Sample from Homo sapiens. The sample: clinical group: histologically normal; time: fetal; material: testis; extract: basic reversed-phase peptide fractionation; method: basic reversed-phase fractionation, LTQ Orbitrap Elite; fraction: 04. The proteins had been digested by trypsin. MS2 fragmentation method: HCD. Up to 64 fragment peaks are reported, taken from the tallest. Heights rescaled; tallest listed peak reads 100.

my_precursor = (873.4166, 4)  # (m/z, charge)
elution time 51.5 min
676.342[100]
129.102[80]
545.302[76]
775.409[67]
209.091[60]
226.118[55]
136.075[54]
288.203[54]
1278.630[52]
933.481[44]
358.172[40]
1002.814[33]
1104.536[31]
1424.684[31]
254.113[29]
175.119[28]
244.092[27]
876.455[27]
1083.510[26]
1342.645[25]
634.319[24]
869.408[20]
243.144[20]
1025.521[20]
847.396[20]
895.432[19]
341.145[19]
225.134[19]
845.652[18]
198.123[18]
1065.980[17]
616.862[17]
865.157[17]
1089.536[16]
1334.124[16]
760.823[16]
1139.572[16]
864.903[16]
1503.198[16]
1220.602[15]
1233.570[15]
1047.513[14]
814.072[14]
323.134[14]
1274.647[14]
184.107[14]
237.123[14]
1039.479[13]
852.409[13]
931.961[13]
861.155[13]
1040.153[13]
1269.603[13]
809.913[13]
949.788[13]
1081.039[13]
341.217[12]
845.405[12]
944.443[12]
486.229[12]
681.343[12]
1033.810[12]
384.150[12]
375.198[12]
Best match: NKDQGTYEDYVEGLRVFDKEGNGTVMGAEIR
Reliability: confident
Other contenders: n/a
PTMs: none; Monoisotopic mass: 3489.6471 Da; Precursor mass error: -2.8 ppm; Bonds covered: 19 of 30; Taxon: Homo sapiens; Precursor neutral mass: 3489.637 Da
Peak annotations: y1 (175.119) | y2 (288.203) | y5 (545.302) | y6 (676.342) | y7 (775.409) | y8 (876.455) | y9 (933.481) | y10 (1047.513) | y11 (1104.536) | y12 (1233.570) | y13 2+ (681.343) | y20 2+ (1089.536) | y22 2+ (1220.602) | y22 3+ (814.072) | y23 3+ (852.409) | y24 2+ (1342.645) | y24 3+ (895.432) | y25 3+ (949.788) | y27 2+ (1503.198) | y29 3+ (1083.510) | b2 (243.144) | b3 (358.172) | b4 (486.229) | y20-NH3 2+ (1081.039) | y23-NH3 2+ (1269.603) | y24-NH3 2+ (1334.124) | b2-H2O (225.134) | b2-NH3 (226.118) | b3-NH3 (341.145) | int. DQ (244.092) | imm(Y) (136.075)